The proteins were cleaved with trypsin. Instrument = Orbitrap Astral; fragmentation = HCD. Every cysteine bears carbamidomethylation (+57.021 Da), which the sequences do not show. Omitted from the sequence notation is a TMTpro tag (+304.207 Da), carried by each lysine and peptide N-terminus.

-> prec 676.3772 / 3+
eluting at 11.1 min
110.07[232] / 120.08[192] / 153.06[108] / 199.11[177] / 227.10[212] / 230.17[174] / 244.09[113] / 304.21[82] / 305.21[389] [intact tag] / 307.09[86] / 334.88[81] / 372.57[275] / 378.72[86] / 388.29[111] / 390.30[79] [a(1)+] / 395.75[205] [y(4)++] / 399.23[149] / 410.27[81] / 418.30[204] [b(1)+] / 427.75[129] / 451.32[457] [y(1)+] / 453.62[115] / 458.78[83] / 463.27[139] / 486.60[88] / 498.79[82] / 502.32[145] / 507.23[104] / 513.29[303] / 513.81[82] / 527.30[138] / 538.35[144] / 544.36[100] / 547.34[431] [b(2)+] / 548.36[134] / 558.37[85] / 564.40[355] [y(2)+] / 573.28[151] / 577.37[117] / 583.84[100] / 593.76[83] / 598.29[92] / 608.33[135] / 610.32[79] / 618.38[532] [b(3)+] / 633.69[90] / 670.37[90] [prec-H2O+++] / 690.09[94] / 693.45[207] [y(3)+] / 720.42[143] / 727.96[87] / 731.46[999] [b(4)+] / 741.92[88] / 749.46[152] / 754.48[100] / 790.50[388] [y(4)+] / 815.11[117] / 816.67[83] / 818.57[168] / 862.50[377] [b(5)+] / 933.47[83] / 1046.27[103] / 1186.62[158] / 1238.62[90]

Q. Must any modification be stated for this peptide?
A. Modifications to report: none.

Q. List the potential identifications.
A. LEALMCTNPEIK
Assignment confidence: 99%

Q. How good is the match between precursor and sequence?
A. Expected m/z 676.3769; deviation +0.5 ppm.

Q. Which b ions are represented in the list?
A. b1, b2, b3, b4 and b5.

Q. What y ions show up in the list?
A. y1, y2, y3 and y4.